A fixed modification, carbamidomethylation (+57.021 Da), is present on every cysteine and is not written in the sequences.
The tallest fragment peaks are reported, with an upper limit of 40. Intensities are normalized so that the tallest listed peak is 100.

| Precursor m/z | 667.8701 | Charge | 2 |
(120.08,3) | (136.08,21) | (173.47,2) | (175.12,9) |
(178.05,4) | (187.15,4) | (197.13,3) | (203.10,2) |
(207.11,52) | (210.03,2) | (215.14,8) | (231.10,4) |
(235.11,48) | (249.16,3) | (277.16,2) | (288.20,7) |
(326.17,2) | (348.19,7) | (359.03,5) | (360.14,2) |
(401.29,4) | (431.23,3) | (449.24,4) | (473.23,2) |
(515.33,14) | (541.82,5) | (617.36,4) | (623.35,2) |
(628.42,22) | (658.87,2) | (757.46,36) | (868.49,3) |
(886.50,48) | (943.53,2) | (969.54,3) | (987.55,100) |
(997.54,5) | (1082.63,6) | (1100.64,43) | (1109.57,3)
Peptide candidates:
  AYLTEELNIIR [very strong]
Mods: none; Theoretical neutral mass: 1333.7242 Da; Intensity explained: 94%; Bond coverage: 9 of 10; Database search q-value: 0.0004; Order not fixed by the main ion series: A1-Y2
Peak annotations: y(1) +R = 175.12, y(2) +I = 288.20, y(3) +I = 401.29, y(4) +N = 515.33, y(5) +L = 628.42, y(6) +E = 757.46, y(7) +E = 886.50, y(8) +T = 987.55, y(9) +L = 1100.64, b(2) +AY = 235.11, b(3) +L = 348.19, b(4) +T = 449.24, y(7)-H2O = 868.49, y(8)-H2O = 969.54, y(9)-H2O = 1082.63, y(9)-H2O 2+ = 541.82, y(10)-H2O 2+ = 623.35, b(4)-H2O = 431.23, a(2) = 207.11, parent-H2O 2+ = 658.87, int. LT-CO = 187.15, int. LT-H2O = 197.13, int. TE-CO = 203.10, int. LT = 215.14, int. TE = 231.10, int. YL-CO = 249.16, int. YL = 277.16, int. TEE = 360.14, int. LTEE = 473.23, imm. Y = 136.08

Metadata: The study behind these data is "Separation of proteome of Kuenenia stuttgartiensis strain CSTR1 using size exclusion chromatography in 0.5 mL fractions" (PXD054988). Source organism: Candidatus Kuenenia stuttgartensis. Experimental condition: run type: fraction series; strain: CSTR1; material: cell extract; extract: size exclusion fraction F4 (0.5 mL); fraction: F4. Enzyme: trypsin. MS instrument: Orbitrap Fusion | fragmentation: HCD.